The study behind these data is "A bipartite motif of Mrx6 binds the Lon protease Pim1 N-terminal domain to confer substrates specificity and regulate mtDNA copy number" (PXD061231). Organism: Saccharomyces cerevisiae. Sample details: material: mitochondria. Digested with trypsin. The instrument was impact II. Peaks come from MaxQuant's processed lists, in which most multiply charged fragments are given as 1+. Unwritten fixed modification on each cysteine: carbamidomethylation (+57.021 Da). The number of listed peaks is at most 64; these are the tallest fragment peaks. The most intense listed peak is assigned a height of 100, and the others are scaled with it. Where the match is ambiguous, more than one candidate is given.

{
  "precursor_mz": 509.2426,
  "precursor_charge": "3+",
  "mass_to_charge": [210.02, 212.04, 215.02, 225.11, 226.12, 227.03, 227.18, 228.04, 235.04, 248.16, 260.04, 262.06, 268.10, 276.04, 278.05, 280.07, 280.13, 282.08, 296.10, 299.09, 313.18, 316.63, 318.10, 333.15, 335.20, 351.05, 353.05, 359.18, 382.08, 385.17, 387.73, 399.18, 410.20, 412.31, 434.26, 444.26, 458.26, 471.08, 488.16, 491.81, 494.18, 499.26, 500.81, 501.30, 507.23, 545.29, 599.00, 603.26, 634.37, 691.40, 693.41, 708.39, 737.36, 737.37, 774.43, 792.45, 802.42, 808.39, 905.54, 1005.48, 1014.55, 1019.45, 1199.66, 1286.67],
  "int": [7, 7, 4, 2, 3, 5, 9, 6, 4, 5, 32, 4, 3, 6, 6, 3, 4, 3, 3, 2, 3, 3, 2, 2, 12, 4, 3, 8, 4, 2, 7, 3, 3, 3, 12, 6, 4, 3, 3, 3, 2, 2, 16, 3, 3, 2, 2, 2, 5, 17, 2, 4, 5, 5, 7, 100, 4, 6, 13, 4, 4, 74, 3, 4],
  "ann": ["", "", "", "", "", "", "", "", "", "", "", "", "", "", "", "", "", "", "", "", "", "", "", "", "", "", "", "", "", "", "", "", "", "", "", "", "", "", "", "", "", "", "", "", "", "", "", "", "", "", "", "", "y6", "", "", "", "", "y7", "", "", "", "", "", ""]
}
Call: LSDDSTVAFSNNQK
Conf.: low
Neutral mass: 1524.706 Da